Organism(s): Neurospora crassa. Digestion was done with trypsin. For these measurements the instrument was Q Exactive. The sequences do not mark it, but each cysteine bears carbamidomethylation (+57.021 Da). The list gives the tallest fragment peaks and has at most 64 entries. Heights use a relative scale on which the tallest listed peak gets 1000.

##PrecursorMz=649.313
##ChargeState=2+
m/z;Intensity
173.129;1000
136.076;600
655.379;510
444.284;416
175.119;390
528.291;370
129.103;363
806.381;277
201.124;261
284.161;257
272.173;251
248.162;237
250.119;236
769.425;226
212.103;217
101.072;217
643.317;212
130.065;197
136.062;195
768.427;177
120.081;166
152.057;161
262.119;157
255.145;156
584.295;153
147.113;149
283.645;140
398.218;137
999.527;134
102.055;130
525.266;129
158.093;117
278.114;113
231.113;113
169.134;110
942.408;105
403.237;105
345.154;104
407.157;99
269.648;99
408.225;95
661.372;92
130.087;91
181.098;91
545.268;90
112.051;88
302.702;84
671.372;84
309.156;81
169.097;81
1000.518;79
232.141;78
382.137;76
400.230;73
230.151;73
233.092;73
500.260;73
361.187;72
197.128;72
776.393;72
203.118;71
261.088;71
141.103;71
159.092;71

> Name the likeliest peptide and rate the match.
TVT[Phospho]FNPNPVTK 0.99

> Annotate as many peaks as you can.
- y1+, 147.113
- y2+, 248.162
- y4+, 444.284
- y6+, 655.379
- y7+, 769.425
- b2+, 201.124
- b3+, 382.137
- y1-H2O+, 129.103
- y1-NH3+, 130.087
- y2-H2O+, 230.151
- y9-H3PO4+, 999.527
- b3-H3PO4+, 284.161
- b5-H3PO4+, 545.268
- a2+, 173.129
- internal PNP, 309.156
- internal PNPV, 408.225
- Imm-F, 120.081

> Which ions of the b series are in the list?
b2 and b3.

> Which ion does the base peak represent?
Assignment for m/z 173.129: a2+, i.e. the first 2 residues (TV), charge 1+, minus CO.

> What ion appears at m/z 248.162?
The peak at m/z 248.162 is y2+: the last 2 residues (TK), charge 1+.